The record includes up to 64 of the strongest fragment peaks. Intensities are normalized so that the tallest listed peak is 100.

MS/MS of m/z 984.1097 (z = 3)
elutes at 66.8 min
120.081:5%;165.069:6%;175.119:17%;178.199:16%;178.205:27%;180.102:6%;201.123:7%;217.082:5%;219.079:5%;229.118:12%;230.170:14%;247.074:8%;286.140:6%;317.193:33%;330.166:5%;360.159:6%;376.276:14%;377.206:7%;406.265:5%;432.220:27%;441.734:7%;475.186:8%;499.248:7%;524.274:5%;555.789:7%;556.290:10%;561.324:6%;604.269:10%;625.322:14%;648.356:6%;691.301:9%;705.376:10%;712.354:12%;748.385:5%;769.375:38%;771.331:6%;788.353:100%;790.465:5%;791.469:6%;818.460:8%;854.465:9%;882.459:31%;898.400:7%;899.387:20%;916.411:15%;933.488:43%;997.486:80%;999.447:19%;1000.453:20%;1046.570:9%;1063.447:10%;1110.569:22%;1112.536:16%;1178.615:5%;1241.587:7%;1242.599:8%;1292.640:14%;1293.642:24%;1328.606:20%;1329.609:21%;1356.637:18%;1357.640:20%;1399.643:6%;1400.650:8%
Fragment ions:
  175.119 y1
  317.193 y3
  432.220 y4
  604.269 y6
  691.301 y7
  788.353 y8
  916.411 y9
  1063.447 y10
  377.206 b1
  524.274 b2
  625.322 b3
  712.354 b4
  769.375 b5
  882.459 b6
  997.486 b7
  1110.569 b8
  1356.637 b10
  771.331 y8-NH3
  898.400 y9-H2O
  899.387 y9-NH3
  999.447 y10-CH4SO
  1112.536 y11-CH4SO
  1328.606 y13-CH4SO
  1399.643 y14-CH4SO
  561.324 b3-CH4SO
  648.356 b4-CH4SO
  705.376 b5-CH4SO
  818.460 b6-CH4SO
  933.488 b7-CH4SO
  1046.570 b8-CH4SO
  1292.640 b10-CH4SO
  854.465 a6
  201.123 ID-CO internal
  217.082 SE internal
  219.079 MD-CO internal
  229.118 ID internal
  247.074 MD internal
  286.140 GID internal
  330.166 SEL internal
  360.159 DLM internal
  475.186 DLMD internal
  120.081 F immonium
  230.170 intact tag
  1000.453 y10-CH4SO M+1
  1329.609 y13-CH4SO M+1
  1357.640 b10 M+1
  1400.650 y14-CH4SO M+1
Best candidate: [TMT6plex]-M[Oxidation]FTSGIDLMDMASELM[Oxidation]QPSGDDAAR
How sure: probable, 90%
Competing matches: [TMT6plex]-M[Oxidation]FTSGIDLMDM[Oxidation]ASELMQPSGDDAAR [outside chance, 5%]
Modified residues: a TMT 6/10/11-plex tag on the N-terminus, oxidation on M1 and oxidation on M16; Chemical formula: C118[13C]4H197N30[15N]O45S4; Theoretical neutral mass: 2949.3067 Da; Precursor mass error: +0.2 ppm; Backbone bonds with an ion: 17 of 24; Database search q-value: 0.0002; Species: Mus musculus; Residues whose order the peaks leave open: M9-D10, M11-L15, G20-D21

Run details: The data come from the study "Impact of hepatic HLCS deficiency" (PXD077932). This one is from Mus musculus. Experimental condition: run type: fraction series; material: liver; genotype: Hlcs floxed; time: 24 h fasted; tmt mix: eGFP-injected control and iCre-injected Hlcs liver knockout; fraction: 2. Enzyme: trypsin. The measurements used Orbitrap Fusion Lumos as the mass spectrometer and HCD for fragmentation.